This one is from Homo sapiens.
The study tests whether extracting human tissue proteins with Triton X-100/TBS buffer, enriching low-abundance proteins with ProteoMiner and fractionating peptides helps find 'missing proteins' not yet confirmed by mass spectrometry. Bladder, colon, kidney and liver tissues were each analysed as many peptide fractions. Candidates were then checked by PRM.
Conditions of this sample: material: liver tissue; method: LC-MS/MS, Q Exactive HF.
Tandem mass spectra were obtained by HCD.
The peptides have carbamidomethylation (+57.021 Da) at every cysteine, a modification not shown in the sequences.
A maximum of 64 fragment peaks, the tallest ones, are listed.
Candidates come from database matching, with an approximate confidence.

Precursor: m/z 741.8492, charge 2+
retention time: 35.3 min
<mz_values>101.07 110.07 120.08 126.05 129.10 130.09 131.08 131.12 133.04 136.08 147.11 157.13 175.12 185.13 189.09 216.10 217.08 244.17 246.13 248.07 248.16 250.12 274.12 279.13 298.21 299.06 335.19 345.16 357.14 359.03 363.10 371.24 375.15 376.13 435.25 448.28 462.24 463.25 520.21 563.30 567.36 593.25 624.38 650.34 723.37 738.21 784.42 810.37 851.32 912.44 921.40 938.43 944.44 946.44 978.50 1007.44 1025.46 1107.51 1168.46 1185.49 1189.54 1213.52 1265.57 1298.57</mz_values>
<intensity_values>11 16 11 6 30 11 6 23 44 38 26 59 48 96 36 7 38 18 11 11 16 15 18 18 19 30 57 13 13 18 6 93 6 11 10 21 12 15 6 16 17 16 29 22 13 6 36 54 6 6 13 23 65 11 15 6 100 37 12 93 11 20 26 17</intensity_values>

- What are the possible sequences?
  LAICSQCSDISTK
Match confidence: secure

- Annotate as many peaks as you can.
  {"147.11": "y1", "248.16": "y2", "335.19": "y3", "448.28": "y4", "563.30": "y5", "650.34": "y6", "810.37": "y7", "938.43": "y8", "1025.46": "y9", "1185.49": "y10", "593.25": "y10^2", "1298.57": "y11", "185.13": "b2", "298.21": "b3", "129.10": "y1-18", "130.09": "y1-17", "921.40": "y8-17", "1007.44": "y9-18", "1168.46": "y10-17", "157.13": "a2", "189.09": "int(ST)", "216.10": "int(SQ)", "246.13": "int(IC-28)", "248.07": "int(CS)", "274.12": "int(IC)", "345.16": "int(AIC)", "363.10": "int(CSD)", "376.13": "int(CSQ)", "101.07": "imm Q", "133.04": "imm C(cam)"}

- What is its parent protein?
  RNA-binding protein RO60 (RO60, P10155), residues 96 to 108.

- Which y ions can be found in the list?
  y1, y2, y3, y4, y5, y6, y7, y8, y9, y10 and y11.

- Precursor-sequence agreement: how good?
  Taking 741.8500 as the calculated m/z, the error equals -1.1 ppm.